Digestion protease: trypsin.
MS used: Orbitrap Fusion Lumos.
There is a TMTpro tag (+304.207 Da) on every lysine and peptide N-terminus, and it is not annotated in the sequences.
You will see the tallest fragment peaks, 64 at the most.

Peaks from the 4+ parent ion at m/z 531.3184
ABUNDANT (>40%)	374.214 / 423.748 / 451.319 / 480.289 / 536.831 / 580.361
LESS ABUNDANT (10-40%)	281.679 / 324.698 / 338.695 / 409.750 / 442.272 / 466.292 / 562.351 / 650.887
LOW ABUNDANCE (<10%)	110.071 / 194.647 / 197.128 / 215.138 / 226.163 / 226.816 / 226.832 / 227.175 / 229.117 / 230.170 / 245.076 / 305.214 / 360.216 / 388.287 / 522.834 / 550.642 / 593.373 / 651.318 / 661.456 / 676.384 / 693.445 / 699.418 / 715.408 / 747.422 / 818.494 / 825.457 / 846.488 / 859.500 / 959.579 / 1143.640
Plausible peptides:
  HPHAVLLLDEIEK | 0.99
Mods: only the fixed ones | Monoisotopic mass: 2121.2443 Da | Matched intensity: 84% | Backbone bonds with an ion: 11 of 12 | Neutral mass: 2121.244 Da
Assignments: 480.289 is b6^2, 423.748 is b5^2, 580.361 is y2, 374.214 is b4^2, 451.319 is y1, 536.831 is b7^2, 650.887 is b9^2, 442.272 is b1, 338.695 is b3^2, 562.351 is y2-18, 281.679 is y2-18^2, 305.214 is intact tag, 715.408 is b10^2, 593.373 is b8^2, 245.076 is DE internal, 693.445 is y3, 676.384 is b3, 747.422 is b4, 226.163 is y1^2, 846.488 is b5, 229.117 is LD internal, 110.071 is imm(H), 227.175 is LL internal, 959.579 is b6, 818.494 is a5